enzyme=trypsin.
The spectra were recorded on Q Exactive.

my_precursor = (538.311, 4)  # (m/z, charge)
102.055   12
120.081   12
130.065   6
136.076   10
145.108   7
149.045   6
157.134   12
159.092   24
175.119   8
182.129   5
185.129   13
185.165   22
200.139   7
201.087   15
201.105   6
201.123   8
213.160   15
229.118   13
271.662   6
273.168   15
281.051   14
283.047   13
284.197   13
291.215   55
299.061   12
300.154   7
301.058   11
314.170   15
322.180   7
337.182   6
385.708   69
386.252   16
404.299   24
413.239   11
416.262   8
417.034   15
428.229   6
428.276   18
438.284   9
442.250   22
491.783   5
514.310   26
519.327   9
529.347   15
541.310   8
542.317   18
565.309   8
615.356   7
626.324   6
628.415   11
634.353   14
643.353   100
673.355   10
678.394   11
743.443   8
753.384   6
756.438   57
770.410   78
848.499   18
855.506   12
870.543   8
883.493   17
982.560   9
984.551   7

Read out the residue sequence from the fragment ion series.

The precursor ion (m/z 538.311, charge 4+) has a neutral mass of 2149.215 Da.

y series (read from the C-terminus; start 19.018, water plus a proton):
y1 291.215: +272.197 = K(+144.10)
y2 428.276: +137.061 = H
y3 542.317: +114.041 = N
y4 673.355: +131.038 = M
y5 770.410: +97.055 = P
y6 883.493: +113.083 = L/I
y7 982.560: +99.067 = V
Step from the final y ion to the whole peptide (MH+): 1167.66 = an unassigned stretch

With a proton (1.007) as the starting point, the b ladder from the N-terminus reads:
b1 273.168: +272.161 = Q with the terminal +144.10
b2 386.252: +113.084 = L/I
b3 514.310: +128.058 = Q
b4 643.353: +129.043 = E
b5 756.438: +113.085 = L/I
b6 855.506: +99.068 = V
b7 984.551: +129.045 = E

From b 984.551, y 982.560 and the neutral mass: 184.12 = possibly A + L/I

Sequence with mass gaps: (itraq4)-QLQELVE{184.12}VLPMNHK(itraq4). L = Leu or Ile.

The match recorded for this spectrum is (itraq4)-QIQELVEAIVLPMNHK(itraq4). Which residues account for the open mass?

184.12: AI, 184.121 by calculation
Whole peptide: calculated 2149.217 Da, measured 2149.215.

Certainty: high, 99%
Labelled peaks:
y(1) 291.215
y(2) 428.276
y(3) 542.317
y(3)++ 271.662
y(4) 673.355
y(4)++ 337.182
y(5) 770.410
y(5)++ 385.708
y(6) 883.493
y(6)++ 442.250
y(7) 982.560
y(7)++ 491.783
b(1) 273.168
b(2) 386.252
b(3) 514.310
b(4) 643.353
b(5) 756.438
b(6) 855.506
b(7) 984.551
y(5)-NH3 753.384
b(4)-NH3 626.324
a(4) 615.356
int(AI-CO) 157.134
int(AI) 185.129
int(LV-CO) 185.165
int(EA) 201.087
int(VE-CO) 201.123
int(LV) 213.160
int(VE) 229.118
int(AIV) 284.197
int(VEA) 300.154
int(EAI) 314.170
int(LVEA) 413.239
imm(E) 102.055
whole tag 145.108